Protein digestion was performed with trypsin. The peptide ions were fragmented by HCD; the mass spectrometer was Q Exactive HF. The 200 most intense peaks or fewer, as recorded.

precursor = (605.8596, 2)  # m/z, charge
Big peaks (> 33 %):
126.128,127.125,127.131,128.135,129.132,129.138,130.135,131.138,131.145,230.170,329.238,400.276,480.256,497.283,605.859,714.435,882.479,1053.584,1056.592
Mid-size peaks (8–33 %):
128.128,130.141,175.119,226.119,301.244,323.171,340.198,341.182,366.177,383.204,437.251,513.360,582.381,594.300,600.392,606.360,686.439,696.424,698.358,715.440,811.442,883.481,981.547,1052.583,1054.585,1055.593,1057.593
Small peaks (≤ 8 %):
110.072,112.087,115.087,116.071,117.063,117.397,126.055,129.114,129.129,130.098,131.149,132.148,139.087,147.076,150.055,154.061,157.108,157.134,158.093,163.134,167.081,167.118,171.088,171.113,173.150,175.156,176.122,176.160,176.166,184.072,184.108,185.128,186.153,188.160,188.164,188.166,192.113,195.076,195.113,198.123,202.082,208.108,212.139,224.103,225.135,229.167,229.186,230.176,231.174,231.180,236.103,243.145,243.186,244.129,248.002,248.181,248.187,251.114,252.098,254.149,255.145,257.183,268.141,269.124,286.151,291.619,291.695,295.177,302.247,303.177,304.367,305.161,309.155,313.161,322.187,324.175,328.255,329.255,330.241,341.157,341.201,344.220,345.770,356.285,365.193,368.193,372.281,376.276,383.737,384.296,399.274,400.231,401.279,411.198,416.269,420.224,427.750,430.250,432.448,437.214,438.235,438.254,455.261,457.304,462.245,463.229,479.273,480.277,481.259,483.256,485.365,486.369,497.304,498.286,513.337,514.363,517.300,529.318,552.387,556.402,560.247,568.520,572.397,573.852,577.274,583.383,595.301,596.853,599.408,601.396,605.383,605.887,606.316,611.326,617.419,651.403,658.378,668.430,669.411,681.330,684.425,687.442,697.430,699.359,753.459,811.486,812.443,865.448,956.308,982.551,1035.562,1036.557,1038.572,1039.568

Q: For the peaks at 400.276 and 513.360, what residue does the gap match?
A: Between the peaks lies a gap of 113.084, matching leucine or isoleucine (L/I), for which the residue mass is 113.084.

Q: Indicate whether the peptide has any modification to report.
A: The answer is yes: a TMT 6/10/11-plex tag on the N-terminus.

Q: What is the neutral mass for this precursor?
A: First m/z − 1.00728, then × 2: 1209.705 Da.

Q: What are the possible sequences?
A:
1. [+229.1629]-VAISNPPQR [99%]

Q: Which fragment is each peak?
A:
| m/z | ion |
|---|---|
| 112.087 | R-NH3 immonium |
| 126.128 | reporter |
| 127.125 | reporter |
| 127.131 | reporter |
| 128.128 | reporter |
| 128.135 | reporter |
| 129.114 | R immonium |
| 129.129 | reporter |
| 129.132 | reporter |
| 129.138 | reporter |
| 130.135 | reporter |
| 130.141 | reporter |
| 131.138 | reporter |
| 131.145 | reporter |
| 131.149 | reporter |
| 132.148 | reporter iso1 |
| 157.108 | y1-H2O |
| 157.134 | int AI-CO |
| 158.093 | y1-NH3 |
| 167.118 | int PP-CO |
| 175.119 | y1 |
| 176.122 | y1 iso1 |
| 184.072 | int SN-H2O |
| 185.128 | int AI |
| 195.113 | int PP |
| 198.123 | int PQ-CO |
| 202.082 | int SN |
| 226.119 | int PQ |
| 230.170 | intact tag |
| 231.174 | intact tag iso1 |
| 286.151 | y2-NH3 |
| 301.244 | a1 |
| 302.247 | a1 iso1 |
| 303.177 | y2 |
| 309.155 | int NPP |
| 323.171 | int PPQ |
| 324.175 | int PPQ iso1 |
| 329.238 | b1 |
| 330.241 | b1 iso1 |
| 372.281 | a2 |
| 383.204 | y3-NH3 |
| 400.231 | y3 |
| 400.276 | b2 |
| 401.279 | b2 iso1 |
| 437.214 | int NPPQ |
| 479.273 | y4-H2O |
| 480.256 | y4-NH3 |
| 480.277 | y4-H2O iso1 |
| 481.259 | y4-NH3 iso1 |
| 485.365 | a3 |
| 486.369 | a3 iso1 |
| 497.283 | y4 |
| 498.286 | y4 iso1 |
| 513.360 | b3 |
| 514.363 | b3 iso1 |
| 572.397 | a4 |
| 582.381 | b4-H2O |
| 583.383 | b4-H2O iso1 |
| 594.300 | y5-NH3 |
| 595.301 | y5-NH3 iso1 |
| 596.853 | prec-H2O^2 |
| 600.392 | b4 |
| 601.396 | b4 iso1 |
| 605.859 | prec^2 |
| 606.360 | prec^2 iso1 |
| 611.326 | y5 |
| 681.330 | y6-NH3 |
| 686.439 | a5 |
| 687.442 | a5 iso1 |
| 696.424 | b5-H2O |
| 697.430 | b5-H2O iso1 |
| 698.358 | y6 |
| 699.359 | y6 iso1 |
| 714.435 | b5 |
| 715.440 | b5 iso1 |
| 811.442 | y7 |
| 811.486 | b6 |
| 812.443 | y7 iso1 |
| 865.448 | y8-NH3 |
| 882.479 | y8 |
| 883.481 | y8 iso1 |

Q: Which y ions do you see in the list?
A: y1, y2, y3, y4, y5, y6, y7 and y8.